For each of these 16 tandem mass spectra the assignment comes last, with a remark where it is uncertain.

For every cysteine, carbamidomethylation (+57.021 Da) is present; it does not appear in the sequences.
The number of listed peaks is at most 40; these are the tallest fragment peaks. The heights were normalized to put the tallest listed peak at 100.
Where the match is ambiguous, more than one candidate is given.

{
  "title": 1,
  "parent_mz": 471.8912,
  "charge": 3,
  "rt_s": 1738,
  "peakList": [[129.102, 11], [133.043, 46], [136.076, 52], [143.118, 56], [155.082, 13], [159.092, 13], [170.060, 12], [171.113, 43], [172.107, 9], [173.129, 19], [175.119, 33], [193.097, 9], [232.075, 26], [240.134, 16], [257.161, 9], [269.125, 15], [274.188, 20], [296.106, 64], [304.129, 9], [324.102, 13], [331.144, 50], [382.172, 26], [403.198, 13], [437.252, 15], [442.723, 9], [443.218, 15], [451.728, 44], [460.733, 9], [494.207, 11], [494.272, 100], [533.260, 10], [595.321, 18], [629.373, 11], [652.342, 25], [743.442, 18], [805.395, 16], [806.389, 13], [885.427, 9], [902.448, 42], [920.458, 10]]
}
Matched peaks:
immonium C(cam): 133.04
immonium Y: 136.08
a2: 143.12
PG internal: 155.08
b2: 171.11
y1: 175.12
AC internal: 232.08
y2-NH3: 257.16
PGN internal: 269.13
y2: 274.19
CY-CO internal: 296.11
CY internal: 324.10
b3: 331.14
y8-H2O^2+: 403.20
y3: 437.25
y9-H2O^2+: 451.73
y9^2+: 460.73
b4: 494.21
y4: 494.27
y10-H2O^2+: 533.26
y5: 595.32
y6: 652.34
y8-H2O: 805.40
y9-H2O: 902.45
y9: 920.46
First choice: VACYPGNGTGYVR
ID confidence: high
Modifications: only the fixed ones
Molecular formula: C61H92N18O19S
Backbone bonds with an ion: 9 of 12
Stretches of unproven order: V1-A2, P5-N7

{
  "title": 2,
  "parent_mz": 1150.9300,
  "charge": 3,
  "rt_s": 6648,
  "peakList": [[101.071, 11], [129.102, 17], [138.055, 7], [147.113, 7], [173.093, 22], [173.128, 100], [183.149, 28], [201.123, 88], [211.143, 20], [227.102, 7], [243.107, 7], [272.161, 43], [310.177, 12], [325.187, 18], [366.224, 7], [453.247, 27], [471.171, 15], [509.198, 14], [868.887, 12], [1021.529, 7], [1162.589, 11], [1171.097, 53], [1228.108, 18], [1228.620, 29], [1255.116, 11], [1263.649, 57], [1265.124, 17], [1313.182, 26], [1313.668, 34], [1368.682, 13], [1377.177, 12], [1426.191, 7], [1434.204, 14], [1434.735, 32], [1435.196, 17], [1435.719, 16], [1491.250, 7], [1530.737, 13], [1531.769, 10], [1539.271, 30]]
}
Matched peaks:
immonium Q: 101.07
AT internal: 173.09
a2: 173.13
PL-CO internal: 183.15
b2: 201.12
PL internal: 211.14
NQ internal: 243.11
b3: 272.16
PLN internal: 325.19
PLNQ internal: 453.25
y21-NH3^2+: 1162.59
y21^2+: 1171.10
y22^2+: 1228.11
y23-NH3^2+: 1255.12
y23^2+: 1263.65
y24^2+: 1313.18
y25-NH3^2+: 1368.68
y25^2+: 1377.18
y26^2+: 1434.20
y28^2+: 1539.27
First choice: TVATPLNQVANPNSAIFGGARPREEVVQKEQE with an M+1 precursor
ID confidence: medium
Other possibilities: TVATPLN(deam)QVANPNSAIFGGARPREEVVQKEQE [very low]; TVATPLNQ(deam)VANPNSAIFGGARPREEVVQKEQE [very low]; TVATPLNQVAN(deam)PNSAIFGGARPREEVVQKEQE [very low]

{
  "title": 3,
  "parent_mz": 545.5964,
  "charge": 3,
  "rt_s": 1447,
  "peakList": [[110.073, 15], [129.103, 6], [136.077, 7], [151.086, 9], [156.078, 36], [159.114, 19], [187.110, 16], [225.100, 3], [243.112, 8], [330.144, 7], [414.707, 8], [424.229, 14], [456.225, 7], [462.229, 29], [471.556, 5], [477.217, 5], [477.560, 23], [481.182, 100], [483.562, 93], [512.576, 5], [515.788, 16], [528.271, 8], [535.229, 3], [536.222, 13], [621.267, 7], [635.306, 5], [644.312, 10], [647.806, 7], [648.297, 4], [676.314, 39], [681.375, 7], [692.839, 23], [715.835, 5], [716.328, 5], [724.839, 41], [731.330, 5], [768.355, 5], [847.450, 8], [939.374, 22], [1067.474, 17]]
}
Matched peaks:
immonium H: 110.07
y1: 156.08
a2: 159.11
b2: 187.11
y2-H2O: 225.10
y2: 243.11
y3: 330.14
b5-H2O: 424.23
y4: 477.22
y14^3+: 483.56
y15^3+: 512.58
y6: 621.27
b13-H2O^2+: 644.31
y12^2+: 647.81
y13^2+: 676.31
y14-CH4SO^2+: 692.84
y14-H2O^2+: 715.84
y14-NH3^2+: 716.33
y14^2+: 724.84
y15^2+: 768.36
First choice: VSPGTRPTAM(ox)GSFSSH
ID confidence: high
Modifications: oxidation on M10
Molecular formula: C68H107N21O24S
Backbone bonds with an ion: 9 of 15
Stretches of unproven order: T5-M10, G11-S12

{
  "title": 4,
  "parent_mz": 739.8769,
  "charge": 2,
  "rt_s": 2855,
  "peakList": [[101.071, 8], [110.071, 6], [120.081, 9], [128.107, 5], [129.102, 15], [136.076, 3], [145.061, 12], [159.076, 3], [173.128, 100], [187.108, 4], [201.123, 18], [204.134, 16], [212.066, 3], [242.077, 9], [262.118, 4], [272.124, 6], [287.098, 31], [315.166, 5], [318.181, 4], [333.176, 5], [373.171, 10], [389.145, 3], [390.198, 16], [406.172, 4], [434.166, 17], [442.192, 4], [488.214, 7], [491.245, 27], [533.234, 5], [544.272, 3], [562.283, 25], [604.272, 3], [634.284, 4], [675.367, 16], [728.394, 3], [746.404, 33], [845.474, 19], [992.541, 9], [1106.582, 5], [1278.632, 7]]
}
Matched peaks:
immonium F: 120.08
b1: 145.06
TG internal: 159.08
y2-NH3: 187.11
y2: 204.13
NF internal: 262.12
y3-H2O: 315.17
FVA internal: 318.18
y3: 333.18
b3: 373.17
y4: 390.20
y5: 491.25
y6-H2O: 544.27
y6: 562.28
b5: 634.28
y7: 675.37
y8-H2O: 728.39
y8: 746.40
y9: 845.47
y10: 992.54
y11: 1106.58
First choice: (carb)-TVENFVALATGEKG
ID confidence: high
Modifications: carbamylation on the N-terminus
Molecular formula: C64H103N17O23
Backbone bonds with an ion: 11 of 13
Stretches of unproven order: V2-E3, K13-G14

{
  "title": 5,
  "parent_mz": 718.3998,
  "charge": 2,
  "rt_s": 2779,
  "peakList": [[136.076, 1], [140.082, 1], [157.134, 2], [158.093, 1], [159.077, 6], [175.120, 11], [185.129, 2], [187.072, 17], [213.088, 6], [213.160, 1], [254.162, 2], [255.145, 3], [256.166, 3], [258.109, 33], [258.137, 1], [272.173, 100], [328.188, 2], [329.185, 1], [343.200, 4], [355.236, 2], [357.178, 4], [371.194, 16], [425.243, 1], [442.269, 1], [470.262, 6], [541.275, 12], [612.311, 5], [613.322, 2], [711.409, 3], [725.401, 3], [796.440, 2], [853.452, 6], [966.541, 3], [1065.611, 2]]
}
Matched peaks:
AI-CO internal: 157.13
y1-NH3: 158.09
a2: 159.08
y1: 175.12
AI internal: 185.13
b2: 187.07
PD internal: 213.09
IV internal: 213.16
y2-H2O: 254.16
y2-NH3: 255.15
AAI internal: 256.17
b3: 258.11
y2: 272.17
a4: 343.20
AAIV internal: 355.24
b4: 371.19
a5: 442.27
b5: 470.26
y5: 541.28
y6: 612.31
b8: 711.41
y7: 725.40
y8: 796.44
y9: 853.45
y10: 966.54
y11: 1065.61
First choice: DAAIVLGALAGPDPR
ID confidence: high
Modifications: none
Molecular formula: C63H106N18O20
Backbone bonds with an ion: 11 of 14
Stretches of unproven order: D1-A2, G11-D13

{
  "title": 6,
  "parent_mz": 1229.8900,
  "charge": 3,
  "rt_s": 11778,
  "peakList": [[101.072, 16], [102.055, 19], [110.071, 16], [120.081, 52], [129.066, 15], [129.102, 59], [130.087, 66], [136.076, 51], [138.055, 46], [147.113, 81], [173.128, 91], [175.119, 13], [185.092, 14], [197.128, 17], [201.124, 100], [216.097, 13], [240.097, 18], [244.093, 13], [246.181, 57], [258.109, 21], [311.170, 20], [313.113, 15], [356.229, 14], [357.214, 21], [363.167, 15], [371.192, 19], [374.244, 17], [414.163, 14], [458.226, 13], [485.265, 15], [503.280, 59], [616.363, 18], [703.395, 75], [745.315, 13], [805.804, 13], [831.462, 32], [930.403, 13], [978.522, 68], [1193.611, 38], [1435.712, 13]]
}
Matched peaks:
immonium Q: 101.07
immonium E: 102.06
immonium F: 120.08
GA internal: 129.07
y1-H2O: 129.10
y1-NH3: 130.09
y1: 147.11
a2: 173.13
b2: 201.12
TN internal: 216.10
EQ-H2O internal: 240.10
EN internal: 244.09
y2: 246.18
EQ internal: 258.11
y3-H2O: 356.23
y3-NH3: 357.21
SQF internal: 363.17
LEQ internal: 371.19
y3: 374.24
LETN internal: 458.23
y4-H2O: 485.27
y4: 503.28
y5: 616.36
y6: 703.40
y7: 831.46
b9: 930.40
y8: 978.52
y10: 1193.61
y12: 1435.71
First choice: SIIGAEDEDFENELETNSEEQNSQFQSLEQVK with an M+1 precursor
ID confidence: fairly high
Modifications: none
Molecular formula: C154H236N40O65
Backbone bonds with an ion: 12 of 31
Stretches of unproven order: S1-I2, I3-D9, F10-E20, Q21-N22, S23-Q24

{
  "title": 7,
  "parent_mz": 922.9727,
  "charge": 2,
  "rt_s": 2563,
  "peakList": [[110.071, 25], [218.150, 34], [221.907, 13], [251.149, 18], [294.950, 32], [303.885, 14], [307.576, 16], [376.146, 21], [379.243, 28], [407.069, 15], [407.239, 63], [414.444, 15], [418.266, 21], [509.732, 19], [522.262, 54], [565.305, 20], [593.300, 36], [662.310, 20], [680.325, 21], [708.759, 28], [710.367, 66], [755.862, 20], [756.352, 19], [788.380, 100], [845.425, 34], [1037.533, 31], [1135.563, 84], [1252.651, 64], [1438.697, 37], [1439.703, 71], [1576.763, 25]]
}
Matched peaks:
immonium H: 110.07
y2: 218.15
LH internal: 251.15
a4: 379.24
b4: 407.24
y4: 418.27
b5: 522.26
a6: 565.31
b6: 593.30
b7-H2O: 662.31
b7: 680.33
y6: 710.37
b14-H2O^2+: 755.86
b14-NH3^2+: 756.35
y14^2+: 788.38
y9: 1037.53
b11: 1135.56
y11: 1252.65
y13: 1438.70
First choice: GVLHDASQDLVYETVAK
ID confidence: high
Modifications: none
Molecular formula: C81H129N21O28
Backbone bonds with an ion: 9 of 16
Stretches of unproven order: G1-L3, D9-V11, Y12-E13, T14-V15, A16-K17

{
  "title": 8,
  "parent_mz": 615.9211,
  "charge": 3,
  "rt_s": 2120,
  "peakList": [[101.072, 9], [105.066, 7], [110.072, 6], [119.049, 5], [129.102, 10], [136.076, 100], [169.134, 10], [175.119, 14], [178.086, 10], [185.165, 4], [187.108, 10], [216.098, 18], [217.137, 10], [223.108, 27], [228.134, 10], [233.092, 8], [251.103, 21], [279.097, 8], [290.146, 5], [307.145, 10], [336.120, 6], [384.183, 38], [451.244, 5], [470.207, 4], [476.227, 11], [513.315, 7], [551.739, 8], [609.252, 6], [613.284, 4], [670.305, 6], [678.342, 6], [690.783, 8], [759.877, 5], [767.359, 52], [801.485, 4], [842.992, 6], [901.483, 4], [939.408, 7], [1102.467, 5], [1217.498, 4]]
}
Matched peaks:
immonium Q: 101.07
immonium H: 110.07
immonium Y: 136.08
y1: 175.12
SQ internal: 216.10
a2: 223.11
b2-H2O: 233.09
b2: 251.10
YD internal: 279.10
y2: 290.15
y4^2+: 307.15
DYG internal: 336.12
y6^2+: 384.18
y8^2+: 470.21
y3: 476.23
y9^2+: 551.74
y10^2+: 609.25
y4: 613.28
y5: 670.31
y11^2+: 690.78
y6: 767.36
y8: 939.41
y9: 1102.47
y10: 1217.50
First choice: YSSQYDYGDPGHWDR
ID confidence: high
Modifications: none
Molecular formula: C82H104N22O28
Backbone bonds with an ion: 11 of 14
Stretches of unproven order: Y1-S2, S3-Q4, G8-D9

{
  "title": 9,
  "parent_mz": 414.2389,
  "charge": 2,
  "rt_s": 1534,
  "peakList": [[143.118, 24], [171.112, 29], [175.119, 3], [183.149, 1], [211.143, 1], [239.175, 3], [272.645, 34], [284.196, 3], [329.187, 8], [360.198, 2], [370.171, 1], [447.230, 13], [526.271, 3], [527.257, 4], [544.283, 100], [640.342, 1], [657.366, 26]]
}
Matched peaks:
a2: 143.12
b2: 171.11
y1: 175.12
LP-CO internal: 183.15
LP internal: 211.14
y5^2+: 272.65
b3: 284.20
y6^2+: 329.19
y3: 360.20
PSNA internal: 370.17
y4: 447.23
y5-H2O: 526.27
y5-NH3: 527.26
y5: 544.28
y6-NH3: 640.34
y6: 657.37
First choice: AVLPSNAR
ID confidence: high
Modifications: none
Molecular formula: C35H62N12O11
Backbone bonds with an ion: 5 of 7
Stretches of unproven order: A1-V2, N6-A7

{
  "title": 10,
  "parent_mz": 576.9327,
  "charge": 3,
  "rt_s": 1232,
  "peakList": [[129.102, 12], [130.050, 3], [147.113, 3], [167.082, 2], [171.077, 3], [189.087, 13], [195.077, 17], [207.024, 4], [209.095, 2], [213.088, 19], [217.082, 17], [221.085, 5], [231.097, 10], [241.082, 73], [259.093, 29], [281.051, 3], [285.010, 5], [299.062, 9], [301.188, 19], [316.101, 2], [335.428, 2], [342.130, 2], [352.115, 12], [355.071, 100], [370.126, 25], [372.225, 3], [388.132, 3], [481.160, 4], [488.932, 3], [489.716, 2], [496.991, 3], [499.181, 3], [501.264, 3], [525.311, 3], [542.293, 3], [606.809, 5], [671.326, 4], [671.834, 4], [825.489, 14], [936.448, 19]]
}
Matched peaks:
y1-H2O: 129.10
y1: 147.11
a2: 231.10
b2-H2O: 241.08
b2: 259.09
y3: 301.19
b3-H2O: 370.13
y4: 372.23
b3: 388.13
y5: 501.26
y10^2+: 542.29
y11^2+: 606.81
y12^2+: 671.33
y8: 825.49
First choice: EEEEEEEPVKEAPGK
ID confidence: high
Modifications: none
Molecular formula: C72H113N17O32
Backbone bonds with an ion: 9 of 14
Stretches of unproven order: P8-K10, P13-G14

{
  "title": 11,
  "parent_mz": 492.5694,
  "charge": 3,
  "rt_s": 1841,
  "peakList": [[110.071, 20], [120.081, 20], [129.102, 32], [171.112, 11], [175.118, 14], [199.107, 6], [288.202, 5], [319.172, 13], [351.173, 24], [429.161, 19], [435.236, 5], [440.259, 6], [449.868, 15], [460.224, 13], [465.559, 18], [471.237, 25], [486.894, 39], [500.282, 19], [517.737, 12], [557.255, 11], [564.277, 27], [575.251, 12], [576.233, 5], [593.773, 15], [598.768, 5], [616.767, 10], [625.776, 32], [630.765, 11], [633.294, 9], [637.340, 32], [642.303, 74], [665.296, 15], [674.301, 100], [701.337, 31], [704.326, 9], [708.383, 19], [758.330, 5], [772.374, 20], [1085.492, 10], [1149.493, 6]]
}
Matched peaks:
immonium H: 110.07
immonium F: 120.08
PT-CO internal: 171.11
y1: 175.12
PT internal: 199.11
y2: 288.20
y5-CH4SO^2+: 319.17
y5^2+: 351.17
PTDD internal: 429.16
y3: 435.24
y11^3+: 449.87
y7^2+: 460.22
precursor-CH4SO^3+: 471.24
precursor-NH3^3+: 486.89
y4-CH4SO: 500.28
y8^2+: 517.74
b5: 557.26
y4: 564.28
y9^2+: 575.25
y10-CH4SO^2+: 593.77
y10-H2O^2+: 616.77
y10^2+: 625.78
y5-CH4SO: 637.34
y11-CH4SO^2+: 642.30
y11-H2O^2+: 665.30
y11^2+: 674.30
y5: 701.34
b6: 704.33
b7-NH3: 758.33
y6: 772.37
y9-CH4SO: 1085.49
y9: 1149.49
First choice: KPTDDFAHEM(ox)IR
ID confidence: high
Modifications: oxidation on M10
Molecular formula: C63H98N18O21S
Backbone bonds with an ion: 11 of 11
Stretches of unproven order: none

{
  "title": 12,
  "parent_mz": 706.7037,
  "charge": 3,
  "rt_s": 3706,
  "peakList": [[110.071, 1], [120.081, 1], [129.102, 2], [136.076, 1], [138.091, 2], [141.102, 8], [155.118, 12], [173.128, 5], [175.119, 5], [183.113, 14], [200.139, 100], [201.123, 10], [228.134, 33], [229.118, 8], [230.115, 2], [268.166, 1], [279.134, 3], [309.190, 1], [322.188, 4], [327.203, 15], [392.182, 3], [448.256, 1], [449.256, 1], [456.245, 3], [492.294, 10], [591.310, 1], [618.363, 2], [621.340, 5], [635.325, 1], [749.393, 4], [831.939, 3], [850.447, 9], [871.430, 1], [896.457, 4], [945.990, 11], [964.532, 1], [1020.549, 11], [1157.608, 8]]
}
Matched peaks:
immonium H: 110.07
immonium F: 120.08
immonium Y: 136.08
y1: 175.12
a2: 200.14
VE-CO internal: 201.12
b2: 228.13
VE internal: 229.12
TQ internal: 230.12
b3-H2O: 309.19
y2: 322.19
b3: 327.20
VEY internal: 392.18
b4: 456.25
y4: 492.29
y5: 621.34
y6: 749.39
y14^2+: 831.94
y7: 850.45
y15^2+: 896.46
y16^2+: 945.99
y9: 1020.55
y10: 1157.61
First choice: NIVEYLTQHGLTQEGLFR
ID confidence: high
Modifications: none
Molecular formula: C95H148N26O29
Backbone bonds with an ion: 11 of 17
Stretches of unproven order: N1-I2, Y5-Q8, G10-L11, G15-L16

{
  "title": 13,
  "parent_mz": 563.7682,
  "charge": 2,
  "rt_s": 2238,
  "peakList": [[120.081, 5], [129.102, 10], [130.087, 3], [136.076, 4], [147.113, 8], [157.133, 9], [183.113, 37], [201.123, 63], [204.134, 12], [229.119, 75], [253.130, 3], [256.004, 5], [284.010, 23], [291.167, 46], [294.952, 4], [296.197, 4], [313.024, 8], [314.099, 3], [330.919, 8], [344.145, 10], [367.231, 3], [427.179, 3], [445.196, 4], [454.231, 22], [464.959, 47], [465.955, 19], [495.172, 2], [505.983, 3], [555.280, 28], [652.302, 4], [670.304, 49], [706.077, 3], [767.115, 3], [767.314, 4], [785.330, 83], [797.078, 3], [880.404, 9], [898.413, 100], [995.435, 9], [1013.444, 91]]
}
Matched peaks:
y1-H2O: 129.10
y1-NH3: 130.09
immonium Y: 136.08
y1: 147.11
a2: 201.12
y2: 204.13
b2: 229.12
y3: 291.17
DLN(deam) internal: 344.15
LN(deam)DT internal: 445.20
y4: 454.23
N(deam)DTY internal: 495.17
y5: 555.28
y6: 670.30
y7-H2O: 767.31
y7: 785.33
y8-H2O: 880.40
y8: 898.41
y9-H2O: 995.44
y9: 1013.44
First choice: LDLN(deam)DTYSGK
ID confidence: high
Modifications: deamidation on N4
Molecular formula: C48H75N11O20
Backbone bonds with an ion: 9 of 9
Stretches of unproven order: none

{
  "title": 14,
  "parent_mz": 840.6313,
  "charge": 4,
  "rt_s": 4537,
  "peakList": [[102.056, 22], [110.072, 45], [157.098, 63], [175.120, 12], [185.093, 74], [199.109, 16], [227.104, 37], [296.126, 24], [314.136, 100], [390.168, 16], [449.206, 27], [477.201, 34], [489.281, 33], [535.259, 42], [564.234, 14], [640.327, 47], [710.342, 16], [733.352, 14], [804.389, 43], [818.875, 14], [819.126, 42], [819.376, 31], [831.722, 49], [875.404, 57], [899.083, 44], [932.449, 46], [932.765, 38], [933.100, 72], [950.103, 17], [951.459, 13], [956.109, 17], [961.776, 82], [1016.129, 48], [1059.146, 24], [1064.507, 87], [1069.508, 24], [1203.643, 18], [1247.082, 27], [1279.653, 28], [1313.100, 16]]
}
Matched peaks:
immonium E: 102.06
immonium H: 110.07
y1: 175.12
a2: 199.11
b2: 227.10
b3: 390.17
a4: 449.21
b4: 477.20
y4: 489.28
y9^2+: 535.26
y11^2+: 640.33
y6: 733.35
y7: 804.39
y8: 932.45
y17^2+: 951.46
y28^3+: 961.78
y19^2+: 1064.51
y9: 1069.51
y11: 1279.65
First choice: PEYSTAM(ox)GAGGGHPEAFESSTPLHQAEDSQVR
ID confidence: fairly high
Modifications: oxidation on M7
Molecular formula: C141H211N41O53S
Backbone bonds with an ion: 12 of 31
Stretches of unproven order: P1-E2, T5-H13, P14-E15, A16-T21, P22-L23, E27-D28, S29-V31

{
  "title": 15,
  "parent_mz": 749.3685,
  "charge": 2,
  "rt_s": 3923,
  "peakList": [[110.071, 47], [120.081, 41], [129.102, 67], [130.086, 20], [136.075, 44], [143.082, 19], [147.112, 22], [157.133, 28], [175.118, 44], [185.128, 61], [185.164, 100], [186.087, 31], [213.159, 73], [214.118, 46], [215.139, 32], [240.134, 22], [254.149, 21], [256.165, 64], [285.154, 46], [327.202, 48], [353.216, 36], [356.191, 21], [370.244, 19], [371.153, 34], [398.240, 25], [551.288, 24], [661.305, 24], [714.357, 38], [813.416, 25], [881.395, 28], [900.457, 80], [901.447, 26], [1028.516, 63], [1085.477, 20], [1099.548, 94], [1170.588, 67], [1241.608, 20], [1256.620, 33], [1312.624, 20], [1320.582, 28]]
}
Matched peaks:
immonium F: 120.08
immonium Y: 136.08
y1: 175.12
b2: 186.09
AAA internal: 214.12
AAAA internal: 285.15
y5: 551.29
y6: 714.36
y7: 813.42
y8: 900.46
y9: 1028.52
y10: 1099.55
y11: 1170.59
y12: 1241.61
First choice: (carb)-AAAAAAQSVYAFSAR
ID confidence: fairly high
Modifications: carbamylation on the N-terminus
Molecular formula: C65H100N20O21
Backbone bonds with an ion: 10 of 14
Stretches of unproven order: A1-A2, A11-A14

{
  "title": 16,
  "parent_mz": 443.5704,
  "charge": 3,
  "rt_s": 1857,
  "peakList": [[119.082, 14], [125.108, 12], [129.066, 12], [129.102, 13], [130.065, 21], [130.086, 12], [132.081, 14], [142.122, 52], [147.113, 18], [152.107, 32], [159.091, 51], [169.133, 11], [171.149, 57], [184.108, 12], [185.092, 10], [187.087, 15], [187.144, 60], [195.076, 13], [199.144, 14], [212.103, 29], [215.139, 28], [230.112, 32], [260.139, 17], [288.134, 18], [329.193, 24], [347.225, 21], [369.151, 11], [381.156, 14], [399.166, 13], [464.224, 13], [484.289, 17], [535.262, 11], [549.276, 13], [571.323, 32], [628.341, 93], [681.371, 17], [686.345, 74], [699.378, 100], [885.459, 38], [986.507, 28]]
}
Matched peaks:
AG internal: 129.07
y1-H2O: 129.10
y1-NH3: 130.09
y1: 147.11
immonium W: 159.09
a2: 187.14
TQ-H2O internal: 212.10
b2: 215.14
TQ internal: 230.11
TW-CO internal: 260.14
TW internal: 288.13
y3: 347.23
GSHS internal: 369.15
y4: 484.29
b10^2+: 535.26
y10-NH3^2+: 549.28
y5: 571.32
y6: 628.34
y7-H2O: 681.37
y7: 699.38
y8: 885.46
y9: 986.51
First choice: LTQTWAGSHSLK
ID confidence: high
Modifications: none
Molecular formula: C59H93N17O18
Backbone bonds with an ion: 10 of 11
Stretches of unproven order: L1-T2

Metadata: Sample origin: Homo sapiens. The peptide ions were fragmented by HCD.